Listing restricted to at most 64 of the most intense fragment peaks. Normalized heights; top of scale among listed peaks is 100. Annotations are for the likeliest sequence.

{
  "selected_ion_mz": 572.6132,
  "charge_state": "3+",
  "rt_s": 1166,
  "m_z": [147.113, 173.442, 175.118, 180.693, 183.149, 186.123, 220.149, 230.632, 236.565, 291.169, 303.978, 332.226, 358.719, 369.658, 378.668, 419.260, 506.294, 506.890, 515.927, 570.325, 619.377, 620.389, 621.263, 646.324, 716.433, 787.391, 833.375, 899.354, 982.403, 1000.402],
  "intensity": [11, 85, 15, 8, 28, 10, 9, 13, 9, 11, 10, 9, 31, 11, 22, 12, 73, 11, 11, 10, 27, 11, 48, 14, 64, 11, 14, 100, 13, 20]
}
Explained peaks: 147.113 -> y1, 186.123 -> internal GK, 332.226 -> y3, 358.719 -> y7++, 419.260 -> y4, 506.294 -> y5, 570.325 -> internal PISSGK, 619.377 -> y6, 621.263 -> b5, 716.433 -> y7, 899.354 -> b7, 1000.402 -> b8
Likeliest peptide: AYRDDYDTPISSGKK
Reliability: 99%
Mods: none; Chemical formula: C74H114N20O27; Calculated monoisotopic mass: 1714.8162 Da; Matched intensity: 58%; Bonds covered: 8 of 14; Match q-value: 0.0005; Species: Clostridioides difficile; Precursor neutral mass: 1714.818 Da; Order taken from the database: A1-D5, Y6-D7, G13-K14

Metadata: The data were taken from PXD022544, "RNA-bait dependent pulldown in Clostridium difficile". Taxon: Clostridioides difficile 630. Bait RNAs coupled to adaptor-biotin streptavidin Dynabeads M-270; lysate applied, washed, eluted with LDS sample buffer; LC-MS/MS on Orbitrap Fusion. Sample details: strain: 630; material: cell lysate; extract: RNA-bait pull-down eluate (streptavidin beads). The proteins were cleaved with trypsin. Acquired on Orbitrap Fusion with HCD.